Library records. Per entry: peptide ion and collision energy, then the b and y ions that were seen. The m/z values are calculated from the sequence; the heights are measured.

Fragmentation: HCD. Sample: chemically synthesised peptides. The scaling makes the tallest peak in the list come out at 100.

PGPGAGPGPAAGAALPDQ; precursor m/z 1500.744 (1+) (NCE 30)
	359.156 : 10% [y3]
	380.193 : 11% [b5]
	437.214 : 11% [b6]
	534.267 : 7% [b7]
	591.289 : 11% [b8]
	759.378 : 30% [b10]
	830.416 : 41% [b11]
	887.437 : 11% [b12]
	910.463 : 10% [y10]
	958.474 : 31% [b13]
	1029.511 : 54% [b14]
	1064.537 : 27% [y12]
	1121.559 : 27% [y13]
	1142.595 : 100% [b15]
	1346.670 : 27% [y16]
	1354.675 : 31% [b17]

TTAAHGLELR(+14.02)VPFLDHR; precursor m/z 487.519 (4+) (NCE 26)
	156.593 : 2% [y2^2]
	203.103 : 17% [b2]
	270.648 : 3% [y4^2]
	312.178 : 57% [y2]
	388.556 : 3% [b11^3]
	389.565 : 7% [y9^3]
	392.709 : 2% [y6^2]
	420.907 : 2% [b12^3]
	427.205 : 13% [y3]
	532.796 : 3% [b10^2]
	534.967 : 32% [y13^3]
	540.289 : 8% [y4]
	558.646 : 13% [y14^3]
	582.330 : 100% [b11^2]
	583.843 : 9% [y9^2]
	616.008 : 61% [y16^3]
	630.857 : 1% [b12^2]
	648.365 : 9% [y10^2]
	687.357 : 1% [y5]
	704.391 : 23% [b13^2]
	704.907 : 21% [y11^2]
	733.417 : 23% [y12^2]
	760.933 : 1% [b14^2]
	781.384 : 2% [b8]
	784.410 : 2% [y6]
	801.947 : 3% [y13^2]
	818.446 : 2% [b15^2]
	837.465 : 2% [y14^2]

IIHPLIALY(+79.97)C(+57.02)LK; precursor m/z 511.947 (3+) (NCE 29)
	147.113 : 7% [y1]
	227.175 : 1% [b2]
	260.197 : 5% [y2]
	287.689 : 9% [b5^2]
	344.231 : 2% [b6^2]
	364.234 : 52% [b3]
	379.750 : 2% [b7^2]
	388.674 : 41% [y5^2]
	420.228 : 16% [y3]
	424.193 : 31% [y6^2]
	461.287 : 13% [b4]
	574.371 : 62% [b5]
	585.803 : 7% [y9^2]
	654.333 : 4% [y10^2]
	663.257 : 100% [y4]
	687.455 : 45% [b6]
	710.875 : 1% [y11^2]
	758.492 : 39% [b7]
	776.341 : 66% [y5]
	847.378 : 66% [y6]
	871.576 : 2% [b8]
	960.462 : 7% [y7]
	1170.599 : 10% [y9]